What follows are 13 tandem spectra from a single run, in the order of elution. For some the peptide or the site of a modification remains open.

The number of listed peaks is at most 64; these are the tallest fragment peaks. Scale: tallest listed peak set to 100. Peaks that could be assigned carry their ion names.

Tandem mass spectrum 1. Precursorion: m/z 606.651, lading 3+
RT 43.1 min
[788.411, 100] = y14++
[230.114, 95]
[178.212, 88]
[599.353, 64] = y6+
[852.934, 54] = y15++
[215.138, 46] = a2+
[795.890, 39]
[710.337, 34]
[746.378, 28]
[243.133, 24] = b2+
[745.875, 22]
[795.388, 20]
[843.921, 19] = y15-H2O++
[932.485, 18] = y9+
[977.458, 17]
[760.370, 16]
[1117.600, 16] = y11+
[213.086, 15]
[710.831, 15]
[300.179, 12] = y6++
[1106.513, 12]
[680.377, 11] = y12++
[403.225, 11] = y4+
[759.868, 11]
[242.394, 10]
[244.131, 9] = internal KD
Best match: IESEK[GG]GKDAFPVAGQK
ID confidence: fairly high, 85%
Other candidates: IESEKGK[GG]DAFPVAGQK (very low, 5%)
Positional isomers that this scan does not fully resolve.
Modified residues: a diglycine remnant of ubiquitin on K5; From protein: UV excision repair protein RAD23 homolog B (RAD23B, P54727); Position in protein: 30-45; Order not fixed by the main ion series: S3-E4, G6-K7, D8-F10, P11-V12, A13-K16

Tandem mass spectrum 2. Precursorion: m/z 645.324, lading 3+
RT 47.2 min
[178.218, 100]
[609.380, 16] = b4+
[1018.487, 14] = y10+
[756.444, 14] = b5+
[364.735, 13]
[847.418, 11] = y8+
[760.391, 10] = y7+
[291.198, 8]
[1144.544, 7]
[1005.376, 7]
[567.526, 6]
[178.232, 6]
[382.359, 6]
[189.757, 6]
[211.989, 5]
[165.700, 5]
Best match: RK[GG]PLFC[Carbamidomethyl]GNSEADQLGK
ID confidence: fairly high, 90%
Modified residues: a diglycine remnant of ubiquitin on K2 and carbamidomethylation on C6; From protein: Cyclin-dependent kinase 4 (CDK4, P11802); Position in protein: 210-225; Order not fixed by the main ion series: R1-L4, G7-N8, E10-K16

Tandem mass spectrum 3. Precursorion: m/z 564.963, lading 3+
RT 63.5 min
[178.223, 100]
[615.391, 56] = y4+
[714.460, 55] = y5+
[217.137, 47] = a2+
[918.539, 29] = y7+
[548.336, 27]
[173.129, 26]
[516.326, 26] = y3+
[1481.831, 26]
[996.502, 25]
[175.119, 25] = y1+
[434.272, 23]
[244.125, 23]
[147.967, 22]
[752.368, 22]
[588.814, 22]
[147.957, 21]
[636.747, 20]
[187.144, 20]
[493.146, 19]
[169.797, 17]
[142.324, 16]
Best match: MLGTEGGEGFVVK[GG]VR
ID confidence: fairly high, 90%
Modified residues: a diglycine remnant of ubiquitin on K13; From protein: Heterogeneous nuclear ribonucleoprotein H (HNRNPH1, P31943); Position in protein: 2-16; Order not fixed by the main ion series: M1-E8, G9-F10, K13-V14

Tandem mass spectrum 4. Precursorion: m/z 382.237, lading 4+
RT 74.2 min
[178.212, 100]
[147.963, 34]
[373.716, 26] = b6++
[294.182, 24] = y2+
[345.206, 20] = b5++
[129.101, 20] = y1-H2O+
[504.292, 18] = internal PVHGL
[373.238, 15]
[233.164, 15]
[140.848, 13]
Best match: LK[GG]PVHGLIFLFK
ID confidence: fairly high, 90%
Modified residues: a diglycine remnant of ubiquitin on K2; From protein: Ubiquitin carboxyl-terminal hydrolase isozyme L5 (UCHL5, Q9Y5K5); Position in protein: 46-57; Order not fixed by the main ion series: L1-H5, L7-L10, F11-K12

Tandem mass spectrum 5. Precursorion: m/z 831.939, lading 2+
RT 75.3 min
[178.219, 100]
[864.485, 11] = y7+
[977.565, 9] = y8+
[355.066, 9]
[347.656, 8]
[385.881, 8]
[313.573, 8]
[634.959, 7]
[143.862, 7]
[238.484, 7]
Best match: EQGEK[GG]IIQEFLSK
ID confidence: low, 60%

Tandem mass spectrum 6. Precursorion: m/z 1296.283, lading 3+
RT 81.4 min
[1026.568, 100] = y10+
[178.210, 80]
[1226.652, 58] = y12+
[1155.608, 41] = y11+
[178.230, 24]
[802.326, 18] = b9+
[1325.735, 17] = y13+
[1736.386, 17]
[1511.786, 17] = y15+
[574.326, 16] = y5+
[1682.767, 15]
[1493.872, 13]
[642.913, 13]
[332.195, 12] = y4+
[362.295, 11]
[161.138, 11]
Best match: GGSSEPGTELQTTEQQAGASASMAVDAVAEPANAVK[GG]GAGK
ID confidence: low, 60%

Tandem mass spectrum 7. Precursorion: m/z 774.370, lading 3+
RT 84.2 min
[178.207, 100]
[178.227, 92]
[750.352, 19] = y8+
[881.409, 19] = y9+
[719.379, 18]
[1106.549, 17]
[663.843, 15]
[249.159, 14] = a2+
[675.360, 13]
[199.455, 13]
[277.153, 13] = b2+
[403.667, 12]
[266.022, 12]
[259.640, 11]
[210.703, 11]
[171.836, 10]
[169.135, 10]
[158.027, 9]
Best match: IYFGK[GG]DIPNMFMDSAGSVSK
ID confidence: low, 60%

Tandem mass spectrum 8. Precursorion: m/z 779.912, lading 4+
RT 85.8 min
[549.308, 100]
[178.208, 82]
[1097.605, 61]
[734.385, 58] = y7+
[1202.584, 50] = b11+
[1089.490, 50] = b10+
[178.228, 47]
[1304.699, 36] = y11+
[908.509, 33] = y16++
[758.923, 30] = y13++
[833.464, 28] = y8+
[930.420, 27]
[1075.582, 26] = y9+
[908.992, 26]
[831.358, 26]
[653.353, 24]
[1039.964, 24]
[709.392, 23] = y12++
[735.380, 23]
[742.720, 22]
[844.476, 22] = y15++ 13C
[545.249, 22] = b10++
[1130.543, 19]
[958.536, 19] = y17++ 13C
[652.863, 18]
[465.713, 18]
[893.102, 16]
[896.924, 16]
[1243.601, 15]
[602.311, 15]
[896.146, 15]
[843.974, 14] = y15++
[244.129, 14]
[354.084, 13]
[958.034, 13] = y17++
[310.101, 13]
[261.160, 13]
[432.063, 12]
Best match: KLGGTIDDC[Carbamidomethyl]ELVEGLVLTQK[GG]VSNSGITR
ID confidence: fairly high, 90%
Modified residues: carbamidomethylation on C9 and a diglycine remnant of ubiquitin on K20; From protein: T-complex protein 1 subunit delta (CCT4, P50991); Position in protein: 213-240; Order not fixed by the main ion series: K1-E10, G14-L15, T18-Q19, S22-R28

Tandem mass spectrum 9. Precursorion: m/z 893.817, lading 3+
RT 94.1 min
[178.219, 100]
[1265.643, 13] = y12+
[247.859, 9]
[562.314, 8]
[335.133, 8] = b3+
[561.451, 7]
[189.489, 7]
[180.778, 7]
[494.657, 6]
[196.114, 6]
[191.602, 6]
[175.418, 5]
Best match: GYNLLKPMGK[GG]VVTYGMANLLTGPK
ID confidence: low, 40%
Other candidates: GYNLLK[GG]PMGKVVTYGMANLLTGPK (very low, 20%)
Positional isomers that this scan does not fully resolve.

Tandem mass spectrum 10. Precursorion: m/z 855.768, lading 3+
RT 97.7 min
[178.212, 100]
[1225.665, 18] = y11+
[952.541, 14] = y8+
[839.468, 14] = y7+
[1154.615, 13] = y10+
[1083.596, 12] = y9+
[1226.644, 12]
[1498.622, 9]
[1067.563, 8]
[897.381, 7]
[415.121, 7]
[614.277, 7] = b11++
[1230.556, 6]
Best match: HSNNK[GG]AMTTGAIAAMLSTILYSR
ID confidence: fairly high, 90%
Modified residues: a diglycine remnant of ubiquitin on K5; From protein: Proteasome subunit beta type-1 (PSMB1, P20618); Position in protein: 105-127; Order not fixed by the main ion series: H1-A11, S17-R23

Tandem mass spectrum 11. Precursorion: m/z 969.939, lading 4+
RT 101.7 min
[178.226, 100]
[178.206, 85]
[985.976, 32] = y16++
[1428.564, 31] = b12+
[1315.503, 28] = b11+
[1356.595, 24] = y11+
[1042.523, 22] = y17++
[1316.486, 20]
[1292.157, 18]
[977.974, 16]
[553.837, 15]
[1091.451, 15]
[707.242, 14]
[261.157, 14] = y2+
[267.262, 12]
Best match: TDFYDQC[Carbamidomethyl]NDVGLMAYLGTITK[GG]TC[Carbamidomethyl]NTMNQFVNK
ID confidence: low, 60%

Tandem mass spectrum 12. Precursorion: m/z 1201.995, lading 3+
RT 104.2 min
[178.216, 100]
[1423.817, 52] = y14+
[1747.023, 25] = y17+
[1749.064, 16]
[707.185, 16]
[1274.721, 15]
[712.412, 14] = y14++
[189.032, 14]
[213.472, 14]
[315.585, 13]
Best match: TM[Oxidation]VSQQEK[GG]GIEGVQVIPLIPGAGEIIIADNIIK
ID confidence: low, 60%

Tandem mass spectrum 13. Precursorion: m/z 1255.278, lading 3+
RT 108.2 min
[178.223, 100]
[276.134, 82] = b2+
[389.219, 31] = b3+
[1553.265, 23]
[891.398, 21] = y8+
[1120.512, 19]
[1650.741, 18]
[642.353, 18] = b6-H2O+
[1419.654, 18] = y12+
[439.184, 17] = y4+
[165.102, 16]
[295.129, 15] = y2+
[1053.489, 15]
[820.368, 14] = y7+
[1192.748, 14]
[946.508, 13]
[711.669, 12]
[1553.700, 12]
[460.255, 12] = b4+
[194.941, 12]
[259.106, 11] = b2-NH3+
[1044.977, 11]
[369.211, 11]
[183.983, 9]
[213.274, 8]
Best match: FQIATVTEK[GG]GVEIEGPLSTETNWDIAHMISGFE
ID confidence: fairly high, 90%
Modified residues: a diglycine remnant of ubiquitin on K9; From protein: Proteasome subunit beta type-4 (PSMB4, P28070); Position in protein: 232-264; Order not fixed by the main ion series: F1-Q2, T5-T21, N22-I25, H27-I29, S30-G31, F32-E33

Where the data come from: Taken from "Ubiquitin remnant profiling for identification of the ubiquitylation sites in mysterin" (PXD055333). Organism(s): Homo sapiens. Sample details: strain: HEK293T; material: cells; genotype: mysterin wild type overexpression; extract: K-ε-GG ubiquitin remnant peptide enrichment. Proteins were subjected to digestion with trypsin. MS2 spectra: HCD, acquired on Orbitrap Fusion Lumos.